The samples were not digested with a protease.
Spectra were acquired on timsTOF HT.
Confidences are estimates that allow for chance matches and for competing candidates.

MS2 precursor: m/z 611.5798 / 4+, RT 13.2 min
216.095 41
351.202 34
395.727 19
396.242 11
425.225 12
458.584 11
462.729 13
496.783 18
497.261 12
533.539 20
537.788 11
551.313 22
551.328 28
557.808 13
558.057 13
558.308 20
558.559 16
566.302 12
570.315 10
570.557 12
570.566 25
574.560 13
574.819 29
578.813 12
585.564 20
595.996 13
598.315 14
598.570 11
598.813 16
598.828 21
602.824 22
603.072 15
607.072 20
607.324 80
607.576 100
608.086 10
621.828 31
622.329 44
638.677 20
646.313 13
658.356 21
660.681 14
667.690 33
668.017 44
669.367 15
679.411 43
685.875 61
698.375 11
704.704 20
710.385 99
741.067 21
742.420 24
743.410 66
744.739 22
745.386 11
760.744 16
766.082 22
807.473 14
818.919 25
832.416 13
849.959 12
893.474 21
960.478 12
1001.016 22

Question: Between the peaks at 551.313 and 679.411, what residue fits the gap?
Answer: For a gap of 128.098, the match is lysine (K), with residue mass 128.095.

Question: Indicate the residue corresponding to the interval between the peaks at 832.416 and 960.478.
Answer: Here the gap is 128.062, a match for glutamine (Q) with its residue mass of 128.059.

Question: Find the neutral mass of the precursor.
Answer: Using (m/z − 1.00728) × 4, the mass is 2442.290 Da.

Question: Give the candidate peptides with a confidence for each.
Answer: SQVKSQSSQLKSYGQQKSLKGF, 99%

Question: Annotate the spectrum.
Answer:
607.576 → precursor-NH3^4 isotope
710.385 → y19^3
607.324 → precursor-NH3^4
743.410 → y20^3
685.875 → y12^2
622.329 → y11^2 isotope
679.411 → y6
216.095 → b2
351.202 → y3
667.690 → y18^3
621.828 → y11^2
818.919 → b15^2
742.420 → y13^2
551.313 → y5
1001.016 → y18^2
893.474 → y16^2
741.067 → b20^3
658.356 → b6
558.308 → y20^4 2nd isotope
638.677 → y17^3
607.072 → precursor-H2O^4
395.727 → y7-NH3^2
496.783 → y9^2
558.559 → y20^4 3rd isotope
660.681 → b18^3
807.473 → y7
557.808 → y20^4
595.996 → y16^3
558.057 → y20^4 isotope
832.416 → b8
849.959 → y15^2
960.478 → b9
698.375 → b19^3
745.386 → b7